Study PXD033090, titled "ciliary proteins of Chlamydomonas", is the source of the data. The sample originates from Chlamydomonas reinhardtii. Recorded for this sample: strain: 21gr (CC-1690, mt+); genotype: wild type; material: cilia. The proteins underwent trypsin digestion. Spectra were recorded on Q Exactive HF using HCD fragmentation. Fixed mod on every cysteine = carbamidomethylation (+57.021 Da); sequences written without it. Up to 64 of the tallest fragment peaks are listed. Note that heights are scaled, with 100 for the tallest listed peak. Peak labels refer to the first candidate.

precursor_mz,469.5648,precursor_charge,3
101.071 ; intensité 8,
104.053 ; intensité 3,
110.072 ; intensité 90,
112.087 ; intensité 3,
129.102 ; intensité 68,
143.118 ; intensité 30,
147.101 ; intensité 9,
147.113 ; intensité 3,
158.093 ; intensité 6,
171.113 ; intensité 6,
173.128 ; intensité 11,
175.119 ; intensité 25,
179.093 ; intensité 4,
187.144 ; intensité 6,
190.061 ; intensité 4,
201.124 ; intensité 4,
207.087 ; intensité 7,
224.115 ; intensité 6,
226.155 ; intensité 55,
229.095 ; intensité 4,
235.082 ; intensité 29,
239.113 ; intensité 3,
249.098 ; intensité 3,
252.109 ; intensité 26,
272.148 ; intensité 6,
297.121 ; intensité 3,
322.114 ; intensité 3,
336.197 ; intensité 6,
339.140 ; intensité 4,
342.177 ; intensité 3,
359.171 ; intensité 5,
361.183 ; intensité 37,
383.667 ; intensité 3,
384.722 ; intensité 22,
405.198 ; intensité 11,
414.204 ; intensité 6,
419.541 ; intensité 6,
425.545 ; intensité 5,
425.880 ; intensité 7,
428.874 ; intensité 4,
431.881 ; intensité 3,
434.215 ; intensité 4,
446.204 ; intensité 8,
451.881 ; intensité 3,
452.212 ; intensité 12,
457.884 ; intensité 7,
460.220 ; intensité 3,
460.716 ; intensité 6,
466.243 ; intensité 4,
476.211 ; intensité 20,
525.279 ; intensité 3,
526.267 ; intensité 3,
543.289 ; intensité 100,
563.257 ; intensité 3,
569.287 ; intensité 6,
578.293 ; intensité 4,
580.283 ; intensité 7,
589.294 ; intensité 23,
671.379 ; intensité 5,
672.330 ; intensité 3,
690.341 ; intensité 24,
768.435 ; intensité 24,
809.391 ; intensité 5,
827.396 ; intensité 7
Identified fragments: 175.119 -> y1 +R, 361.183 -> y3 +GE, 476.211 -> y4 +D, 589.294 -> y5 +L, 690.341 -> y6 +T, 827.396 -> y7 +H, 414.204 -> y7(2+), 578.293 -> y10(2+) +SLQ, 252.109 -> b2 +NH, 339.140 -> b3 +S, 580.283 -> b5 +LQ, 359.171 -> b6(2+) +H, 466.243 -> b8(2+) +TL, 158.093 -> y1-NH3, 672.330 -> y6-H2O, 809.391 -> y7-H2O, 405.198 -> y7-H2O(2+), 526.267 -> y9-NH3(2+), 569.287 -> y10-H2O(2+), 235.082 -> b2-NH3, 322.114 -> b3-NH3, 434.215 -> b4-H2O, 563.257 -> b5-NH3, 224.115 -> a2, 173.128 -> int SL-CO, 201.124 -> int SL, 239.113 -> int HT, 101.071 -> imm. Q, 110.072 -> imm. H, 112.087 -> imm. R-NH3
Leading candidate: NHSLQHTLDGER [0.99]
PTMs: none; Formula: C57H91N21O21; Theoretical neutral mass: 1405.6698 Da; Share of listed intensity explained: 47%; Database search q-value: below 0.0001; Protein: Uncharacterized protein (CHLRE_02g091900v5, A0A2K3E1D8); Location: 765-776; Order taken from the database: N1-H2, L4-Q5, G10-E11